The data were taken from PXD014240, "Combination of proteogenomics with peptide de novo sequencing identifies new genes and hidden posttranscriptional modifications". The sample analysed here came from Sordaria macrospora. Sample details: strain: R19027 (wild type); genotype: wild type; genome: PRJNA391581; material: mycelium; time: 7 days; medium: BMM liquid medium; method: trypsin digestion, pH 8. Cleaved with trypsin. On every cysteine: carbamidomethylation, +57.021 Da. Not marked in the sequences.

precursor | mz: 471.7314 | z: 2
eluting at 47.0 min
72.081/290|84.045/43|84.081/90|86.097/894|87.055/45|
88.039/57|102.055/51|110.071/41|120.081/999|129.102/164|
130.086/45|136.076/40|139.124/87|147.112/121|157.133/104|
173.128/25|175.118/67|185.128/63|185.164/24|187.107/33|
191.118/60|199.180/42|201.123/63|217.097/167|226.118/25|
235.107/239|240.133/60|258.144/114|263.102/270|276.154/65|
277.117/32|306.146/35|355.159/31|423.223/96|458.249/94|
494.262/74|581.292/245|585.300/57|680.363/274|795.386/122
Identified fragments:
147.112	y1
276.154	y2
423.223	y3
494.262	y4
581.292	y5
680.363	y6
795.386	y7
263.102	b2
129.102	y1-18
130.086	y1-17
258.144	y2-18
235.107	a2
187.107	internal VS
277.117	internal FE
306.146	internal SAF
72.081	imm(V)
84.045	imm(E-18)
84.081	imm(K-17)
88.039	imm(D)
102.055	imm(E)
120.081	imm(F)
Candidate peptides:
1) FDVSAFEK (99%)
Modifications: none; Chemical formula: C44H63N9O14; Monoisotopic mass: 941.4494 Da; Explained intensity: 64%; Cleavages seen: 7 of 7; Observed mass: 941.448 Da; Residues whose order the peaks leave open: none